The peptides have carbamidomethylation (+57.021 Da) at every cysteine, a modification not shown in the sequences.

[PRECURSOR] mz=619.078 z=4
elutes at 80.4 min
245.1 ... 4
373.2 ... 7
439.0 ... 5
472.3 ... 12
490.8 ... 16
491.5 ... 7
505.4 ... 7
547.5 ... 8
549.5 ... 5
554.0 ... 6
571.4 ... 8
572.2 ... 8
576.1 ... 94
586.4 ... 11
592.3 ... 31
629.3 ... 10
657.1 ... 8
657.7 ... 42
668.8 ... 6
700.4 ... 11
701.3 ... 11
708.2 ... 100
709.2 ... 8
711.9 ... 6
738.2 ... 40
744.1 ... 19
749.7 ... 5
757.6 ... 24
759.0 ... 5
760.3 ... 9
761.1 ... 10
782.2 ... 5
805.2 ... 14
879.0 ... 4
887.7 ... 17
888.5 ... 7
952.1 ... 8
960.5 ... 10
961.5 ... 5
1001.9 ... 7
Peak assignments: 490.8 [y8(2+)], 547.5 [y9(2+) +I], 576.1 [y10(2+) +G], 708.2 [y12(2+) +TY], 757.6 [y13(2+) +V], 505.4 [y13(3+)], 887.7 [y15(2+) +PY], 592.3 [y15(3+)], 952.1 [y16(2+) +E], 1001.9 [y17(2+) +V], 701.3 [y18(3+) +V], 744.1 [y19(3+) +Q], 245.1 [b2 +ML], 373.2 [b3 +Q], 472.3 [b4 +V], 571.4 [b5 +V], 700.4 [b6 +E], 960.5 [b8 +PY], 657.7 [y11(2+) or b17(3+)], 961.5 [b8+i]
Interpretation: MLQVVEPYVTYGIPNHKTVRE
Certainty: 99%
Mods: none
Monoisotopic mass: 2472.2835 Da
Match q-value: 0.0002
Protein: Large ribosomal subunit protein uL30B (rpl702, P25457)
Position in protein: 133-153
Protein's organism: Schizosaccharomyces pombe
Neutral mass: 2472.283 Da
Residues the ladder does not order: M1-L2, P7-Y8, T10-Y11, P14-E21

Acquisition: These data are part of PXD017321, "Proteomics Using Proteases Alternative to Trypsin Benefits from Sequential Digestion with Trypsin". The sample material stems from Schizosaccharomyces pombe OY26. Sample details: strain: oy26; material: whole cell lysate; extract: in-gel digest with GluC. The protein sample was treated with Glu-C for digestion. How were the spectra acquired? On LTQ Orbitrap Elite, using CID. Fragments were measured at unit resolution, so match them within 0.5 m/z.